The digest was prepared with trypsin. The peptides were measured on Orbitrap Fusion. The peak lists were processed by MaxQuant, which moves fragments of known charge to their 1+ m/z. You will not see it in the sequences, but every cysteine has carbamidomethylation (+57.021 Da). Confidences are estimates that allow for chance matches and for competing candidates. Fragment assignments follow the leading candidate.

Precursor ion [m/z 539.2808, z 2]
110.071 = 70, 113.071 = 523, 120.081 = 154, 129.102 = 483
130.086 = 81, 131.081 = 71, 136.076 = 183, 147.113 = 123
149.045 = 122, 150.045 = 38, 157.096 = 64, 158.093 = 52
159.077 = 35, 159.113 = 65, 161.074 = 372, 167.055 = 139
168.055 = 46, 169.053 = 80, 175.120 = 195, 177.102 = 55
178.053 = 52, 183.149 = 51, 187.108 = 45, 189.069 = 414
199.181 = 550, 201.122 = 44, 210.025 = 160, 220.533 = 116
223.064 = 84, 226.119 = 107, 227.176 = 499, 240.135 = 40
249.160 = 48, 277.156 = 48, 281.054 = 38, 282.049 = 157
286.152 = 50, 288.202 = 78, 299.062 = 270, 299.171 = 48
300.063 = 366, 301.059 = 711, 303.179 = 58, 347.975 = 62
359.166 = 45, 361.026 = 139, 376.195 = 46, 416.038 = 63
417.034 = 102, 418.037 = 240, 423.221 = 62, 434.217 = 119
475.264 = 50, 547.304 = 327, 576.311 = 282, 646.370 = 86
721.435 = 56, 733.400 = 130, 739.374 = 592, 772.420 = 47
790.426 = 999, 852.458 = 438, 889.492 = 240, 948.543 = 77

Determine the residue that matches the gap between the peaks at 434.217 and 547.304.
They sit 113.087 apart, and that matches leucine or isoleucine (L/I) (residue mass 113.084).

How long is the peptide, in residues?
A total of 10 residues.

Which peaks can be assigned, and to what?
m/z 175.120: y1 +R
m/z 303.179: y2 +Q
m/z 434.217: y3 +M
m/z 547.304: y4 +L
m/z 646.370: y5 +V
m/z 733.400: y6 +S
m/z 790.426: y7 +G
m/z 889.492: y8 +V
m/z 189.069: b2 +GM
m/z 158.093: y1-NH3
m/z 286.152: y2-NH3
m/z 772.420: y7-H2O
m/z 161.074: a2

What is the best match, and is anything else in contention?
GMVGSVLMQR
How sure: almost certain, 99%